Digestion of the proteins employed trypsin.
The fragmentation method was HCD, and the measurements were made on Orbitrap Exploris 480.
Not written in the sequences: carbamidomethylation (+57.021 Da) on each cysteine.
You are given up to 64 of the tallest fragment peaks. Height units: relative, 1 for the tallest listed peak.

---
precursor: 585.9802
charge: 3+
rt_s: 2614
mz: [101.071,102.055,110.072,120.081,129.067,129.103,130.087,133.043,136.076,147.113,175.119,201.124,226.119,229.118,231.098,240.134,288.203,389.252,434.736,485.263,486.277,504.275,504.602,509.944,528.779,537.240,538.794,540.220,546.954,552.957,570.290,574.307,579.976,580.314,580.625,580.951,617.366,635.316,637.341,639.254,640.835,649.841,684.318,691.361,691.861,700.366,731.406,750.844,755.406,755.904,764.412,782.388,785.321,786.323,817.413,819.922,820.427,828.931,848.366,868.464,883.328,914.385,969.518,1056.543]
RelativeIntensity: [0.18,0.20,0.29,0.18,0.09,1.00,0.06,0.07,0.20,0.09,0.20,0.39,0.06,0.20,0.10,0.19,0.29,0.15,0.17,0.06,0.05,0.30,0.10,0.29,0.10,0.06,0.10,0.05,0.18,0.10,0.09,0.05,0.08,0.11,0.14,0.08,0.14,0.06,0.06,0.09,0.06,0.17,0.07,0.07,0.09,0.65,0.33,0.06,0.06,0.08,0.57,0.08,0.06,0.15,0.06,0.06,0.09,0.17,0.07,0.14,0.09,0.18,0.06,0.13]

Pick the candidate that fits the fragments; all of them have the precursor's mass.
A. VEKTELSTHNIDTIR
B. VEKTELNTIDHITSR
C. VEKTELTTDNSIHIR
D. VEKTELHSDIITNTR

Pick A, VEKTELSTHNIDTIR. Count the b and y ions that match: 18 for A, 9 for B, 9 for C and 8 for D.

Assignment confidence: confident
Explained peaks:
175.119	y(1)
288.203	y(2)
389.252	y(3)
504.275	y(4)
617.366	y(5)
731.406	y(6)
868.464	y(7)
434.736	y(7)++
969.518	y(8)
485.263	y(8)++
1056.543	y(9)
528.779	y(9)++
649.841	y(11)++
700.366	y(12)++
764.412	y(13)++
509.944	y(13)+++
828.931	y(14)++
552.957	y(14)+++
229.118	b(2)
570.290	b(10)++
640.835	y(11)-H2O++
691.361	y(12)-H2O++
755.406	y(13)-H2O++
755.904	y(13)-NH3++
819.922	y(14)-H2O++
820.427	y(14)-NH3++
201.124	a(2)
579.976	precursor-H2O+++
231.098	internal-TE
102.055	E immonium
110.072	H immonium
580.314	precursor-H2O+++ 13C
691.861	y(12)-H2O++ 13C